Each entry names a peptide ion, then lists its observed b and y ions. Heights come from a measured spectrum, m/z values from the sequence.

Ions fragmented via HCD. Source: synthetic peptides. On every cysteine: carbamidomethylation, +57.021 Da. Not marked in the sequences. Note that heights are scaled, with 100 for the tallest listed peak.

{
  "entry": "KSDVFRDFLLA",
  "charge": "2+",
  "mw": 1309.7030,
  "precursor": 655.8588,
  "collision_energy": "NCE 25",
  "ms2": [[203.139,14,"y2"],[216.134,3,"b2"],[316.223,1,"y3"],[331.161,7,"b3"],[424.717,1,"b7++"],[430.230,3,"b4"],[463.292,2,"y4"],[498.251,4,"b8++"],[554.793,49,"b9++"],[577.298,1,"b5"],[611.335,100,"b10++"],[733.399,1,"b6"],[734.420,2,"y6"],[848.426,5,"b7"],[881.488,6,"y7"],[980.556,6,"y8"],[995.495,2,"b8"],[1095.583,5,"y9"],[1108.579,11,"b9"],[1182.615,15,"y10"]]
}

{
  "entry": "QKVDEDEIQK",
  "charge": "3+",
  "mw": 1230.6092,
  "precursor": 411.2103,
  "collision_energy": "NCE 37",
  "ms2": [[147.113,65,"y1"],[194.631,3,"y3++"],[236.132,2,"b4++"],[257.161,100,"b2"],[259.153,22,"y4++"],[275.171,56,"y2"],[356.229,12,"b3"],[358.167,11,"b6++"],[388.255,43,"y3"],[471.256,4,"b4"],[517.298,21,"y4"],[600.299,3,"b5"],[632.325,18,"y5"],[715.326,2,"b6"],[761.368,6,"y6"],[876.395,5,"y7"]]
}

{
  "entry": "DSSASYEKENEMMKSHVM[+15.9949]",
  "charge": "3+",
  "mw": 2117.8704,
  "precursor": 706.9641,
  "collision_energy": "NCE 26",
  "ms2": [[166.053,42,"y1"],[203.066,25,"b2"],[265.122,25,"y2"],[290.098,13,"b3"],[309.157,3,"y5++"],[361.135,12,"b4"],[374.678,6,"y6++"],[402.181,5,"y3"],[440.198,16,"y7++"],[448.167,9,"b5"],[489.213,14,"y4"],[504.719,4,"y8++"],[556.231,3,"b10++"],[561.741,10,"y9++"],[617.308,19,"y5"],[620.752,12,"b11++"],[626.262,5,"y10++"],[690.309,24,"y11++"],[740.273,3,"b7"],[748.348,28,"y6"],[754.831,26,"y12++"],[836.362,46,"y13++"],[879.389,12,"y7"],[879.878,100,"y14++"],[915.397,53,"y15++"],[927.885,20,"b16++"],[958.913,49,"y16++"],[977.419,19,"b17++"],[997.411,4,"b9"],[1002.429,2,"y17++"],[1008.431,4,"y8"],[1111.454,3,"b10"],[1122.474,2,"y9"],[1240.496,6,"b11"],[1251.517,2,"y10"]]
}

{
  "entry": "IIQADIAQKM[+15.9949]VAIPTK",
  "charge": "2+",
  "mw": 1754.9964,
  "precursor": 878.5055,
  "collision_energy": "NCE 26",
  "ms2": [[147.113,4,"y1"],[227.175,4,"b2"],[248.160,2,"y2"],[345.213,100,"y3"],[355.234,9,"b3"],[426.271,3,"b4"],[458.297,9,"y4"],[529.334,5,"y5"],[541.298,10,"b5"],[564.808,2,"b10++"],[608.360,2,"y11++"],[614.342,3,"b11++"],[628.403,1,"y6"],[649.860,6,"b12++"],[654.382,7,"b6"],[665.874,2,"y12++"],[701.392,3,"y13++"],[725.419,5,"b7"],[765.421,18,"y14++"],[775.438,3,"y7"],[821.963,6,"y15++"],[853.478,7,"b8"],[903.533,4,"y8"],[981.573,2,"b9"],[1031.592,7,"y9"],[1102.629,10,"y10"],[1128.608,1,"b10"],[1215.713,5,"y11"],[1227.677,4,"b11"],[1298.714,8,"b12"],[1330.740,5,"y12"],[1401.777,4,"y13"],[1411.798,26,"b13"]]
}

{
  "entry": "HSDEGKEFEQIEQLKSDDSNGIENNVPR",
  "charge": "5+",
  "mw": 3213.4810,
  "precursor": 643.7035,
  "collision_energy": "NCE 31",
  "ms2": [[136.589,1,"y2++"],[175.119,11,"y1"],[186.124,3,"y3++"],[225.098,9,"b2"],[272.172,63,"y2"],[300.167,2,"y5++"],[340.125,10,"b3"],[364.688,4,"y6++"],[371.240,20,"y3"],[392.167,4,"b7++"],[421.230,2,"y7++"],[465.701,3,"b8++"],[469.168,5,"b4"],[477.213,1,"b12+++"],[485.283,24,"y4"],[526.189,3,"b5"],[530.223,7,"b9++"],[594.252,24,"b10++"],[599.326,57,"y5"],[629.302,2,"b16+++"],[650.794,17,"b11++"],[654.284,3,"b6"],[667.645,5,"b17+++"],[705.987,8,"b18+++"],[715.315,11,"b12++"],[728.369,100,"y6"],[734.998,9,"b19+++"],[773.012,4,"b20+++"],[779.344,17,"b13++"],[792.019,16,"b21+++"],[829.411,1,"y15++"],[835.886,12,"b14++"],[841.453,3,"y7"],[898.474,2,"y8"],[899.934,1,"b15++"],[1000.963,2,"b17++"],[1058.477,2,"b18++"],[1101.993,1,"b19++"],[1187.525,7,"b21++"],[1300.580,2,"b11"],[1429.623,1,"b12"]]
}

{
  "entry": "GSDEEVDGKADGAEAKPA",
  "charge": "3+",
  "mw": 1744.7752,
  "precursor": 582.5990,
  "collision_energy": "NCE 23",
  "ms2": [[145.061,10,"b2"],[187.108,9,"y2"],[258.145,13,"y5++"],[260.088,10,"b3"],[379.688,3,"y8++"],[386.240,3,"y4"],[389.130,14,"b4"],[494.715,3,"b10++"],[507.764,25,"y11++"],[518.173,16,"b5"],[552.228,7,"b11++"],[565.278,81,"y12++"],[586.320,3,"y6"],[614.812,100,"y13++"],[617.241,10,"b6"],[643.341,10,"y7"],[679.333,84,"y14++"],[732.268,4,"b7"],[743.855,42,"y15++"],[758.368,6,"y8"],[801.368,45,"y16++"],[829.405,6,"y9"]]
}

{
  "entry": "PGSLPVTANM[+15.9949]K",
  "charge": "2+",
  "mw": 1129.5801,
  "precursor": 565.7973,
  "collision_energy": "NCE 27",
  "ms2": [[147.113,10,"y1"],[155.081,13,"b2"],[242.114,27,"b3"],[355.198,40,"b4"],[388.702,8,"y7++"],[408.191,5,"y3"],[479.228,5,"y4"],[580.276,13,"y5"],[679.344,4,"y6"],[776.397,100,"y7"],[889.481,5,"y8"],[976.513,7,"y9"],[1033.535,10,"y10"]]
}